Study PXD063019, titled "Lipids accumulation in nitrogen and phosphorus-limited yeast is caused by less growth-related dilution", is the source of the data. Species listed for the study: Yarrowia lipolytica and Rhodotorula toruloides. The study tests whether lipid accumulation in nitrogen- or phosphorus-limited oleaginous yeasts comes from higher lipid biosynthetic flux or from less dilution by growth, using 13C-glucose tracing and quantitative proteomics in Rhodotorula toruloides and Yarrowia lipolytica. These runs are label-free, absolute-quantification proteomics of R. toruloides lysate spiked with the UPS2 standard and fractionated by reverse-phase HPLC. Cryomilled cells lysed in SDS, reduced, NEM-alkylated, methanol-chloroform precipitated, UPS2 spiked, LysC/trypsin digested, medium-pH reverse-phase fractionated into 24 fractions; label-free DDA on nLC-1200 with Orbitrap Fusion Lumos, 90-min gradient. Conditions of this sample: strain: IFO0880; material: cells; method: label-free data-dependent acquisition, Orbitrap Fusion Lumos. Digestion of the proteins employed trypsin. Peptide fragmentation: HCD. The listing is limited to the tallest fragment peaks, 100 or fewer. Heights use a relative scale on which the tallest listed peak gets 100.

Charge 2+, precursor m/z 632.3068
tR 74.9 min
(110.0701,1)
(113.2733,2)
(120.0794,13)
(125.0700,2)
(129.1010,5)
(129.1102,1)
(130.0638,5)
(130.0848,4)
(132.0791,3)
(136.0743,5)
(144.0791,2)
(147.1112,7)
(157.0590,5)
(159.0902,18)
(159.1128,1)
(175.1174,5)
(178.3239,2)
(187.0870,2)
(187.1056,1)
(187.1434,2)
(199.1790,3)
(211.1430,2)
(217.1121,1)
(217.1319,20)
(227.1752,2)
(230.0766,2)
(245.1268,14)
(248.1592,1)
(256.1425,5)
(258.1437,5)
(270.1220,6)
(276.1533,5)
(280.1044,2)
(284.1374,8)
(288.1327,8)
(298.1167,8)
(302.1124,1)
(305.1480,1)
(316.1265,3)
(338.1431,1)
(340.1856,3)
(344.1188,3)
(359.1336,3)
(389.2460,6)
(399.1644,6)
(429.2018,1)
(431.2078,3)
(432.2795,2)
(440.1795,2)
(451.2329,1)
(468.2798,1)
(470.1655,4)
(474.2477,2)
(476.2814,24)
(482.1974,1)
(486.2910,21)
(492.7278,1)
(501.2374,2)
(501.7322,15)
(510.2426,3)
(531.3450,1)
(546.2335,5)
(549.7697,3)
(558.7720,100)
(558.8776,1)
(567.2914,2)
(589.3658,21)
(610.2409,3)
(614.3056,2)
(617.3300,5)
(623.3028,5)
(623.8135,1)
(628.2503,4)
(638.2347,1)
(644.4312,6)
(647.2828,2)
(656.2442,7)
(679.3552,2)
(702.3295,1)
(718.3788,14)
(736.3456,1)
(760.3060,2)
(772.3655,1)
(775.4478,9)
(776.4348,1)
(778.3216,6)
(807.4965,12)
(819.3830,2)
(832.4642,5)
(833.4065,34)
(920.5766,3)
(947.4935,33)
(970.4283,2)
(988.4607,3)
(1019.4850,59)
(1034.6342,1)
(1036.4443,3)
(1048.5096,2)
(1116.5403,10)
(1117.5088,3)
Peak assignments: 147.1112 [y1 +K] | 276.1533 [y2 +E] | 389.2460 [y3 +L] | 486.2910 [y4 +P] | 617.3300 [y5 +M] | 718.3788 [y6 +T] | 833.4065 [y7 +D] | 1019.4850 [y8 +W] | 510.2426 [y8(2+)] | 1116.5403 [y9 +P] | 558.7720 [y9(2+)] | 245.1268 [b2 +FP] | 431.2078 [b3 +W] | 546.2335 [b4 +D] | 647.2828 [b5 +T] | 778.3216 [b6 +M] | 988.4607 [b8 +PL] | 1117.5088 [b9 +E] | 129.1010 [y1-18] | 130.0848 [y1-17] | 258.1437 [y2-18] | 468.2798 [y4-18] | 501.2374 [y8-18(2+)] | 501.7322 [y8-17(2+)] | 549.7697 [y9-18(2+)] | 760.3060 [b6-18] | 217.1319 [a2] | 623.3028 [parent-18(2+)] | 211.1430 [int PL] | 256.1425 [int PW-28] | 284.1374 [int PW] | 302.1124 [int WD] | 340.1856 [int PLE] | 399.1644 [int PWD] | 120.0794 [imm. F] | 159.0902 [imm. W]
Peptide matches:
  FPWDTMPLEK | 0.99
Modifications: none | Molecular formula: C60H86N12O16S | Error: -1.2 ppm | Share of listed intensity explained: 62% | Bonds covered: 9 of 9 | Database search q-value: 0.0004 | Observed mass: 1262.599 Da | Order taken from the database: none